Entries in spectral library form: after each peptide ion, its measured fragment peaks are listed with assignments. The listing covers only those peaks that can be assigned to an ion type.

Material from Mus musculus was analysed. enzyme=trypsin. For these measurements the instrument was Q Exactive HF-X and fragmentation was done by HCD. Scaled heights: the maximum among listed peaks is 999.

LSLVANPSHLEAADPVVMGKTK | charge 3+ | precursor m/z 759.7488
<pre>
173.128; 354 = a2
201.123; 591 = b2
296.196; 999 = b3-H2O
430.255; 306 = y8 2+
433.275; 279 = y4
564.314; 274 = y5
663.390; 438 = y6
748.412; 421 = y14 2+
840.443; 822 = y16 2+
859.507; 951 = y8
897.455; 273 = y17 2+
932.979; 697 = y18 2+
982.526; 426 = y19 2+
1039.048; 205 = y20 2+
1082.563; 234 = y21 2+
1116.594; 200 = y11
1245.635; 334 = y12
1358.718; 190 = y13
</pre>
Chance of being right: 99%

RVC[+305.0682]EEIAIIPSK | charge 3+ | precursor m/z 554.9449
<pre>
120.081; 33 = b2-NH3 2+
129.103; 108 = y1-H2O
130.086; 46 = y1-NH3
147.113; 133 = y1
157.097; 22 = y3-H2O 2+
157.134; 64 = int(IA-CO)
185.092; 36 = int(PS)
185.128; 53 = int(IA)
216.134; 37 = y2-H2O
234.145; 105 = y2
256.177; 49 = b2
298.212; 38 = int(IAI)
313.187; 79 = y3-H2O
331.198; 999 = y3
397.154; 64 = b4 2+
444.282; 234 = y4
461.673; 50 = b5 2+
557.366; 148 = y5
628.403; 308 = y6
664.249; 38 = b3
741.485; 58 = y7
765.298; 33 = a4
793.295; 212 = b4
894.340; 37 = a5
922.342; 168 = b5
1035.431; 22 = b6
</pre>
Chance of being right: 90%